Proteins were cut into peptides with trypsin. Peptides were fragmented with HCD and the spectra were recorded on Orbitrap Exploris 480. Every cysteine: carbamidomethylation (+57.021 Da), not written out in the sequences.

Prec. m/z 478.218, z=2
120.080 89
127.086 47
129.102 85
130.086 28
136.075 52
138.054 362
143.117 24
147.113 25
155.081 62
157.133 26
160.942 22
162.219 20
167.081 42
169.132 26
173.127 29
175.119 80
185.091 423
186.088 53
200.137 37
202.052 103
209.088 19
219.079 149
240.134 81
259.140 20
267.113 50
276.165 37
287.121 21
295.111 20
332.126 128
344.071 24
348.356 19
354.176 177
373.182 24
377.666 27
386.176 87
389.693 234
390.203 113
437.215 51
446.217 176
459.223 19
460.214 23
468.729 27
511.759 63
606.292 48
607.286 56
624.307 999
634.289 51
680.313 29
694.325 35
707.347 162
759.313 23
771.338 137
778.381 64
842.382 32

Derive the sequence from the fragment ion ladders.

The precursor has m/z 478.218 and charge 2+, which gives a neutral mass of 954.421 Da.

y-ion ladder, read starting at the C-terminus, from H2O plus a proton (19.018):
y1 175.119: +156.101 = R
y2 276.165: +101.046 = T
y3 390.203: +114.038 = N
y5 624.307: +234.104 = a gap that may be A + Y, or F + S, or H + P (this step gives no order)
y6 771.338: +147.031 = M(+15.99)
y7 842.382: +71.044 = A
What is left from the last y ion to MH+: 113.05 = A with the terminal +42.01

We read the b series from the N-terminus, starting from a proton (1.007):
b2 185.091: +184.084 = a gap that may be P + S (this step gives no order)
b3 332.126: +147.035 = M(+15.99)

From these steps alone: [+42.0106]-AAM[+15.9949][gap 234.104]NTR.

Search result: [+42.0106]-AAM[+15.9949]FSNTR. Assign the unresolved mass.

Gap 234.104 -> FS (234.100)
Whole peptide: calculated 954.423 Da, measured 954.421.

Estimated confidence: 0.99
Interpreted peaks: y(5) = 624.307, b(2) = 185.091, y(6)-CH4SO++ = 354.176, p-CH4SO++ = 446.217, y(6)-CH4SO = 707.347, int. AM[+15.9949] = 219.079, y(6) = 771.338, b(3) = 332.126, y(3) = 390.203, immonium F = 120.080, y(6)++ = 386.176, y(1) = 175.119, y(7)-CH4SO = 778.381, y(5)-NH3 = 607.286, int. M[+15.9949]F-CO = 267.113, y(5)-H2O = 606.292, b(2)-H2O = 167.081, y(2) = 276.165, y(7) = 842.382, y(6)-NH3++ = 377.666, y(3)-NH3 = 373.182, y(4)-NH3 = 460.214, y(2)-NH3 = 259.140, int. M[+15.9949]F = 295.111, y(4)-H2O = 459.223